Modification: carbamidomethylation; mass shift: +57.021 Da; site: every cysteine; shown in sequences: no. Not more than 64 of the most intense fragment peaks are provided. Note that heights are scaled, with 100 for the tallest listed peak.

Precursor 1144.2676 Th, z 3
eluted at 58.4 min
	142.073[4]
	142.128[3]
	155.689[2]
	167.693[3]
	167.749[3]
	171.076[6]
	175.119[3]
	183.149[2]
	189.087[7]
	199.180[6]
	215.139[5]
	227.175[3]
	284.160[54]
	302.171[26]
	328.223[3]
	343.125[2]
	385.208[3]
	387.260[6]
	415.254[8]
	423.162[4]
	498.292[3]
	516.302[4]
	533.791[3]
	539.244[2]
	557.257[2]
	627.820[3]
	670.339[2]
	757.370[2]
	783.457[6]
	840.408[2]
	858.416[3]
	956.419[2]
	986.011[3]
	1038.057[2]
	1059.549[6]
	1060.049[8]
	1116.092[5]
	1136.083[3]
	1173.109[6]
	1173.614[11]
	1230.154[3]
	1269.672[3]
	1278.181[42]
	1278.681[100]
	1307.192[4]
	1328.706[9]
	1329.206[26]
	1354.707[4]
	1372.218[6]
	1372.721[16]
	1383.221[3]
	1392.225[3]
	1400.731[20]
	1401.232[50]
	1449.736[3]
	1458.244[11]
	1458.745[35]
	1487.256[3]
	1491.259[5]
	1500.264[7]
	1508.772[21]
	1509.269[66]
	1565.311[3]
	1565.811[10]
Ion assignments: 171.076 (b2-H2O); 175.119 (y1); 189.087 (b2); 199.180 (int(LI-CO)); 215.139 (int(TL)); 227.175 (int(LI)); 284.160 (b3-H2O); 302.171 (b3); 328.223 (int(TLI)); 387.260 (a4); 415.254 (b4); 498.292 (b5-H2O); 516.302 (b5); 533.791 (y10^2); 627.820 (y12^2); 670.339 (b7-H2O); 757.370 (b8-H2O); 783.457 (y7); 858.416 (b9-H2O); 986.011 (y19^2); 1059.549 (y20^2); 1060.049 (y20^2+i); 1116.092 (y21^2); 1173.109 (y22^2); 1173.614 (y22^2+i); 1269.672 (y24-NH3^2); 1278.181 (y24^2); 1278.681 (y24^2+i); 1328.706 (y25^2); 1329.206 (y25^2+i); 1372.218 (y26^2); 1372.721 (y26^2+i); 1392.225 (y27-NH3^2); 1400.731 (y27^2); 1401.232 (y27^2+i); 1449.736 (y28-NH3^2); 1458.244 (y28^2); 1458.745 (y28^2+i); 1500.264 (y29-NH3^2); 1508.772 (y29^2); 1509.269 (y29^2+i); 1565.311 (y30^2); 1565.811 (y30^2+i)
Top hit: STLITDGSTPINLFNTAFGLLGMGPEGQPLGRR
Confidence: 0.99
Modified residues: none
Chemical formula: C151H244N42O47S
Error: +2.8 ppm
Share of listed intensity explained: 91%
Bonds covered: 16 of 32
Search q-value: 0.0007
Source protein: Major vault protein (MVP, Q14764)
Location: 829-861
Species: Homo sapiens
Neutral mass: 3429.781 Da
Order taken from the database: S1-T2, P10-I11, N15-L21, G22-M23, G24-E26, G27-R32

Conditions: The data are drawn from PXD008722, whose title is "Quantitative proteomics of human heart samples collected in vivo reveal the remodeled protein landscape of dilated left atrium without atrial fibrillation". Sampled organism(s): Homo sapiens. Recorded for this sample: material: right atrium biopsy; clinical group: mitral valve regurgitation; fraction: 6. Cleaved with trypsin. Tandem mass spectra were obtained on Q Exactive by means of HCD fragmentation.